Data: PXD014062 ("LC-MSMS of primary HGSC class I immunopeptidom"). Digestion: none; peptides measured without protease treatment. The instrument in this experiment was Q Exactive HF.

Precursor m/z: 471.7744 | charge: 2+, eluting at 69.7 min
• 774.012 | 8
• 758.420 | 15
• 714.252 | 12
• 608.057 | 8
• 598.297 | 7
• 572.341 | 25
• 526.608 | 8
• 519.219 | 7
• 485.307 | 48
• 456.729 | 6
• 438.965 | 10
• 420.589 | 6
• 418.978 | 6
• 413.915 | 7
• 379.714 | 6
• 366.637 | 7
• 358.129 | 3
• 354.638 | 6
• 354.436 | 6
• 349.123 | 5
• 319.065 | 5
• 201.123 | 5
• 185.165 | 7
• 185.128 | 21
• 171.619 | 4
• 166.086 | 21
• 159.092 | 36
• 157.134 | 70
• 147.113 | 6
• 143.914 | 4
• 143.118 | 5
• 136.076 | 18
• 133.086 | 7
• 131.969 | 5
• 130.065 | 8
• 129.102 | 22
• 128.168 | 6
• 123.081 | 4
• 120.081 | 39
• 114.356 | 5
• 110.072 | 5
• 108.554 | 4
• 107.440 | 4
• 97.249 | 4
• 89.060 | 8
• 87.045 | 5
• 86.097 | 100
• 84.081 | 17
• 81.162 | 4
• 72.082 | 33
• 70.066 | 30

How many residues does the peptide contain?
Length: 9 residues.

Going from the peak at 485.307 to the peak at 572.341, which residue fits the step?
The gap is 87.034, which matches serine (S), residue mass 87.032.

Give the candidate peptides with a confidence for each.
* ALWSPGLAK - almost certain, 99%

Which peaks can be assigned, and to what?
86.097 L/I immonium; 157.134 a(2)+; 485.307 y(5)+; 159.092 W immonium; 70.066 P immonium; 572.341 y(6)+; 129.102 y(1)-H2O+; 185.128 b(2)+; 84.081 K-NH3 immonium; 758.420 y(7)+; 379.714 y(7)++; 147.113 y(1)+; 201.123 y(2)-NH3+

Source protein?
Pleckstrin homology domain-containing family H member 3 (PLEKHH3, Q7Z736), residues 590 to 598.

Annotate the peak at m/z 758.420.
m/z 758.420 = y(7)+; the last 7 residues (WSPGLAK), charge 1+.

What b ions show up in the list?
b2.